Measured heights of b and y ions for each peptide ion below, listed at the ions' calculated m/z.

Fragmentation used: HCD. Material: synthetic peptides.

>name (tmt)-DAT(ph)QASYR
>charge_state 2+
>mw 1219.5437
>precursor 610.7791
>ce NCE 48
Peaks
175.119; 999 <y1>
338.182; 190 <y2>
345.197; 769 <b1>
416.234; 280 <b2>
425.214; 120 <y3>
496.251; 150 <y4>
624.310; 150 <y5>
$$$$

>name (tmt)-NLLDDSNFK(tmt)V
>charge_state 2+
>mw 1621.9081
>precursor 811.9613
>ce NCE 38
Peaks
344.213; 999 <b1>
457.297; 601 <b2>
475.344; 590 <y2>
570.381; 420 <b3>
622.413; 272 <y3>
685.408; 693 <b4>
736.456; 295 <y4>
753.422; 420 <b9(2+)>
800.435; 851 <b5>
823.488; 715 <y5>
887.467; 182 <b6>
938.514; 454 <y6>
1001.510; 272 <b7>
1053.541; 352 <y7>
1148.578; 148 <b8>
1166.625; 363 <y8>
1279.710; 114 <y9>
$$$$

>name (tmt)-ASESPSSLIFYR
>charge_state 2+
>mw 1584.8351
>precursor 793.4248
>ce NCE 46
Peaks
175.119; 879 <y1>
301.207; 529 <b1>
338.182; 170 <y2>
388.239; 350 <b2>
485.251; 140 <y3>
517.282; 709 <b3>
598.335; 70 <y4>
604.314; 999 <b4>
701.367; 30 <b5>
711.419; 50 <y5>
788.399; 240 <b6>
798.451; 50 <y6>
875.431; 470 <b7>
885.483; 30 <y7>
982.536; 90 <y8>
988.515; 120 <b8>
1069.568; 80 <y9>
1101.599; 20 <b9>
1285.642; 30 <y11>
$$$$

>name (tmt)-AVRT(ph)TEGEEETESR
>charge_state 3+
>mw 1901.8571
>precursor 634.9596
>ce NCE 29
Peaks
175.119; 90 <y1>
262.151; 879 <y2>
278.692; 90 <b3(2+)>
369.199; 999 <b4(2+)>
391.194; 30 <y3>
400.276; 40 <b2>
419.723; 50 <b5(2+)>
484.244; 729 <b6(2+)>
492.241; 180 <y4>
512.755; 140 <b7(2+)>
577.276; 290 <b8(2+)>
621.284; 210 <y5>
641.798; 210 <b9(2+)>
706.319; 190 <b10(2+)>
750.326; 170 <y6>
752.302; 30 <y12(2+)>
756.843; 40 <b11(2+)>
821.364; 549 <b12(2+)>
864.880; 40 <b13(2+)>
879.369; 70 <y7>
936.391; 430 <y8>
1065.433; 80 <y9>
1166.481; 330 <y10>
$$$$

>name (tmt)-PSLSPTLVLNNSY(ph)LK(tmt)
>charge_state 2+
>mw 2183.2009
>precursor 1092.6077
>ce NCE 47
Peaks
327.223; 40 <b1>
376.276; 490 <y1>
414.255; 999 <b2>
489.360; 170 <y2>
527.339; 440 <b3>
614.371; 500 <b4>
711.424; 20 <b5>
732.389; 30 <y3>
812.472; 220 <b6>
819.422; 30 <y4>
925.556; 160 <b7>
933.464; 20 <y5>
1024.624; 70 <b8>
1047.507; 10 <y6>
1137.708; 20 <b9>
$$$$

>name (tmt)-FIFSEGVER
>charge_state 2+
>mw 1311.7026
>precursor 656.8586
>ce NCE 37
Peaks
175.119; 829 <y1>
304.162; 60 <y2>
377.239; 669 <b1>
403.230; 20 <y3>
460.251; 619 <y4>
490.323; 480 <b2>
589.294; 80 <y5>
637.391; 430 <b3>
676.326; 220 <y6>
724.423; 320 <b4>
823.394; 509 <y7>
853.466; 370 <b5>
910.487; 999 <b6>
936.479; 629 <y8>
1009.556; 290 <b7>
1138.598; 300 <b8>
$$$$